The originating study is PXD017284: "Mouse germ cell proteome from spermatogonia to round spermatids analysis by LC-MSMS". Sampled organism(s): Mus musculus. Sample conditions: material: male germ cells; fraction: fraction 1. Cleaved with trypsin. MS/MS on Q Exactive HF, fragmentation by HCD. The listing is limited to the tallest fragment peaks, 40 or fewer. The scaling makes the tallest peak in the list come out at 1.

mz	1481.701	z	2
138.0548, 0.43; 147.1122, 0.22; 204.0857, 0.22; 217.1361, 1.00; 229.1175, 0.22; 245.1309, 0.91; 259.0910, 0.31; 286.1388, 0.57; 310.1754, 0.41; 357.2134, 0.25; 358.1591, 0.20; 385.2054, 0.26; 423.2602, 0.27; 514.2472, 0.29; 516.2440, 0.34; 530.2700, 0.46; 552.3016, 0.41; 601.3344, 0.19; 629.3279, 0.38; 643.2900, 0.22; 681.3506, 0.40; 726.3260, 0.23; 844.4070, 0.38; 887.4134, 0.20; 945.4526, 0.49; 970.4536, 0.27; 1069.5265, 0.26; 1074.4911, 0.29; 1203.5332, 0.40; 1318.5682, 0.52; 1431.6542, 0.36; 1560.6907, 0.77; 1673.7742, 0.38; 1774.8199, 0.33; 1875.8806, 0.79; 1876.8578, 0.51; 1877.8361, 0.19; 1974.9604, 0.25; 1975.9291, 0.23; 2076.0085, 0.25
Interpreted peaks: {"217.1361": "a2", "245.1309": "b2", "1875.8806": "y15", "1560.6907": "y12", "286.1388": "internal LGD", "1318.5682": "y10", "945.4526": "y7", "530.2700": "b5", "310.1754": "y2", "552.3016": "y4", "1203.5332": "y9", "681.3506": "y5", "844.4070": "y6", "1673.7742": "y13", "629.3279": "b6", "1431.6542": "y11", "1774.8199": "y14", "259.0910": "internal EE", "1074.4911": "y8", "970.4536": "b9-H2O", "423.2602": "y3", "385.2054": "internal LGDV", "1069.5265": "b10-H2O", "2076.0085": "y17", "1974.9604": "y16", "229.1175": "internal VE", "147.1122": "y1", "358.1591": "internal VEE", "887.4134": "b8", "601.3344": "a6"}
First choice: MILGDVEETVTTIEIDEETYEEIYK (confident, 99%)
Elemental formula: C130H204N26O50S
Cleavages seen: 20 of 24
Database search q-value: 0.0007
Order not shown by the fragments: M1-I2, L3-D5